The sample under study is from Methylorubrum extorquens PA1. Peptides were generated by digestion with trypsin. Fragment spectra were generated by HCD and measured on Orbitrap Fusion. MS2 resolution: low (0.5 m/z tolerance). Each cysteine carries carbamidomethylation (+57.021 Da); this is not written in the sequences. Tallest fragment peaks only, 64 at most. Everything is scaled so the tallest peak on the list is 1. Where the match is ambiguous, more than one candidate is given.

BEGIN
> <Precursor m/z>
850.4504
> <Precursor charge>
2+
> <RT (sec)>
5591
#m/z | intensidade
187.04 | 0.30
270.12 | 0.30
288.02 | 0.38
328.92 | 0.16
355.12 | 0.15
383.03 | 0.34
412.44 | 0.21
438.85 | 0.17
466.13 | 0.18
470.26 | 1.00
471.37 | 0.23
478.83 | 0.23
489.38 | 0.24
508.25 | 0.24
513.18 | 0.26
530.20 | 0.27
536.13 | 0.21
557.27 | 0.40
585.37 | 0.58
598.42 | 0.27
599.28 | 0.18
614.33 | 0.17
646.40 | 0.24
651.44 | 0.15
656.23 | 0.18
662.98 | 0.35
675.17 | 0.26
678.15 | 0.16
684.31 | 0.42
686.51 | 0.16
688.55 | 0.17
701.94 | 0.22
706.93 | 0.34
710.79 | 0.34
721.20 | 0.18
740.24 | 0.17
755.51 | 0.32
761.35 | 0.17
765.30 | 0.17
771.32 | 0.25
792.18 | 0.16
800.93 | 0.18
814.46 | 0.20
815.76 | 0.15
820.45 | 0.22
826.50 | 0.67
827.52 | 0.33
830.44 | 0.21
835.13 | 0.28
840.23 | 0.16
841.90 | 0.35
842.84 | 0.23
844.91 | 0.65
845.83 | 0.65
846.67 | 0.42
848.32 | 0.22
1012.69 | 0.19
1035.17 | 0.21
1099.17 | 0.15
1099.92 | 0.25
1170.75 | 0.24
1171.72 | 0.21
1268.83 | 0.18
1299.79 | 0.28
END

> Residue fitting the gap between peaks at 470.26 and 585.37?
The step is 115.11; aspartate (D) has residue mass 115.03 and matches it.

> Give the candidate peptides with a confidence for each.
ADTIEASWAAVDPLLK, probability 0.99

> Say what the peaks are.
187.04 is b2, 270.12 is b3-H2O, 288.02 is b3, 383.03 is b4-H2O, 470.26 is y4, 471.37 is y4 isotope, 530.20 is b5, 585.37 is y5, 684.31 is y6, 688.55 is b7, 706.93 is y13²⁺, 755.51 is y7, 826.50 is y8, 827.52 is y8 isotope, 841.90 is p-H2O²⁺, 1012.69 is y9, 1170.75 is y11, 1171.72 is y11 isotope, 1299.79 is y12

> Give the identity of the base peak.
The ion y4 gives the peak at m/z 470.26; it corresponds to the last 4 residues (PLLK), charge 1+.

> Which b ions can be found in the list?
b2, b3, b5 and b7.

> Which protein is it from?
Glucose-6-phosphate 1-dehydrogenase (zwf, B7KNZ6), residues 450 to 465.